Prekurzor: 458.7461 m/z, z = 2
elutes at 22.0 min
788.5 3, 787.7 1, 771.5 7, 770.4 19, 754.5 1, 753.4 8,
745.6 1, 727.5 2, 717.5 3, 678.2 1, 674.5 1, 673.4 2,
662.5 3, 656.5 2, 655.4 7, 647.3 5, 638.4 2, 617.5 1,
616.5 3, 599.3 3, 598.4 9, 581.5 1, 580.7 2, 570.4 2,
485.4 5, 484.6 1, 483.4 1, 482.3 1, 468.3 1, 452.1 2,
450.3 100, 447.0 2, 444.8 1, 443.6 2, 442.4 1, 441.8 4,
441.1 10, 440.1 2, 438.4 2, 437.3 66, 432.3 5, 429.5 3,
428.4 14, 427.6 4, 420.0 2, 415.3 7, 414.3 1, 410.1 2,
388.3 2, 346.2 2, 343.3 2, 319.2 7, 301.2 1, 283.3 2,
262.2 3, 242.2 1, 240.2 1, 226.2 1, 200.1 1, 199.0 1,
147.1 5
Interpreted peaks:
y(1) +K	147.1
y(2) +D	262.2
y(3) +G	319.2
y(4) +L	432.3
y(6) +PS	616.5
y(7) +T	717.5
b(4)	485.4
b(5) +L	598.4
b(6) +G	655.4
b(7) +D	770.4
y(4)-NH3	415.3
b(6)-NH3	638.4
b(7)-NH3	753.4
y(6) isotope	617.5
b(6) isotope	656.5
b(7)-NH3 isotope	754.5
b(7) isotope	771.5
Shortlist:
- (carb)-RTPSLGDK (0.90)
Chemical formula: C37H65N13O14; Theoretical neutral mass: 915.4774 Da; Matched intensity: 26%; Backbone bonds with an ion: 6 of 7; From protein: Ribose import ATP-binding protein RbsA (rbsA, P36947); Protein positions: 247-254

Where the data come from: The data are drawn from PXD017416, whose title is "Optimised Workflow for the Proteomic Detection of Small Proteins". The specimen is from Bacillus subtilis subsp. subtilis str. 168. Sample conditions: strain: 168 trp+; material: cells; extract: Lys-C digest; method: LTQ Orbitrap Elite, CID. The spectra were recorded with CID fragmentation. Fragment tolerance: 0.5 m/z.